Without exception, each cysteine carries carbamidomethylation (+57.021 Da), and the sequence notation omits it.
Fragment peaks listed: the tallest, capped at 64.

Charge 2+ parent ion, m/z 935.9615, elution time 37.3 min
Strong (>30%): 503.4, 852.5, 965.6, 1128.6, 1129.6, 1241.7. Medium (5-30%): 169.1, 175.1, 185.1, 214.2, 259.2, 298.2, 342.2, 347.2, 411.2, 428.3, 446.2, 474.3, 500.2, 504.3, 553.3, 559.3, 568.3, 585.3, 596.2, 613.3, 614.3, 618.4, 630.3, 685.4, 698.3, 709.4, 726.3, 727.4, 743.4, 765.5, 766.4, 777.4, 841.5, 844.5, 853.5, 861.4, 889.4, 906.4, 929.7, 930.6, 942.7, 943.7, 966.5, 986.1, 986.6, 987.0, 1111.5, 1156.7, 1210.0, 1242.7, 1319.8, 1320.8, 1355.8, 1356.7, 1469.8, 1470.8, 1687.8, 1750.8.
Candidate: LAGCNNLYLSFDGVTAR
How sure: very high
PTMs: only the fixed ones
Chemical formula: C81H127N23O26S
Precursor mass error: +2.2 ppm
Explained intensity: 72%
Backbone bonds with an ion: 13 of 16
Protein: Radical SAM domain protein (Nmar_0115, A9A154)
Residues: 218-234
Organism: Nitrosopumilus maritimus
Neutral mass: 1869.908 Da
Annotated peaks:
y1	175.1
y3	347.2
y4	446.2
y5	503.4
y6	618.4
y7	765.5
y8	852.5
y9	965.6
y10	1128.6
y11	1241.7
y12	1355.8
y13	1469.8
b2	185.1
b6	630.3
b7	743.4
b8	906.4
y4-H2O	428.3
y10-NH3	1111.5
b6-NH3	613.3
b7-NH3	726.3
b8-NH3	889.4
a3	214.2
y5+i	504.3
b6-NH3+i	614.3
y7+i	766.4
y8+i	853.5
y9+i	966.5
y10+i	1129.6
y11+i	1242.7
y12+i	1356.7
y13+i	1470.8

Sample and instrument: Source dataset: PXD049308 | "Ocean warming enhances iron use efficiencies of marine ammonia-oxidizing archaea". Sample source (organism): Nitrosopumilus maritimus SCM1. Experimental condition: strain: SCM1; material: whole cells; medium: trace metal clean medium with 1 mM ammonia. Protein digestion was performed with trypsin. The experiment used Orbitrap Fusion as its mass spectrometer. MS2 resolution: low (0.5 m/z tolerance).